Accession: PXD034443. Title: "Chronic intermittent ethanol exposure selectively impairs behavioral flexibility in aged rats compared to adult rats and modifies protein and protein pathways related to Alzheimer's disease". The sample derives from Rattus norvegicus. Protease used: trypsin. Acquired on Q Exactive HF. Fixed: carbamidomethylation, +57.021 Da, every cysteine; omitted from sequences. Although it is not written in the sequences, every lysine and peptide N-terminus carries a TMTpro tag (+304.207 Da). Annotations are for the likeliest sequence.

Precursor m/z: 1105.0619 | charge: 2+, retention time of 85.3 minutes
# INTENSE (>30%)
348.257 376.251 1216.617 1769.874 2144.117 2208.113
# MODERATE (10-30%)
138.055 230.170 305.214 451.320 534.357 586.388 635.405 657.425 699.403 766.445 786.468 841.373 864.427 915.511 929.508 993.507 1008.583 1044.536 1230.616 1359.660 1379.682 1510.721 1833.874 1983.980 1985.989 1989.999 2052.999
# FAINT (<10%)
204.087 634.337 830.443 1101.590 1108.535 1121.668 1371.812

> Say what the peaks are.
{"y1": 451.320, "y3": 699.403, "y4": 830.443, "y5": 993.507, "y6": 1108.535, "y12": 1833.874, "b1": 376.251, "b3": 586.388, "b4": 657.425, "b5": 786.468, "b6": 915.511, "b7": 1101.590, "b8": 1216.617, "b9": 1379.682, "b10": 1510.721, "y2-CH4SO": 534.357, "y3-CH4SO": 635.405, "y4-CH4SO": 766.445, "y5-CH4SO": 929.508, "y6-CH4SO": 1044.536, "y7-CH4SO": 1230.616, "y8-CH4SO": 1359.660, "y12-CH4SO": 1769.874, "a1": 348.257, "tag ion": 305.214}

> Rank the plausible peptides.
APLAEEWDYMTM[+15.9949]K
Chance of being right: 99%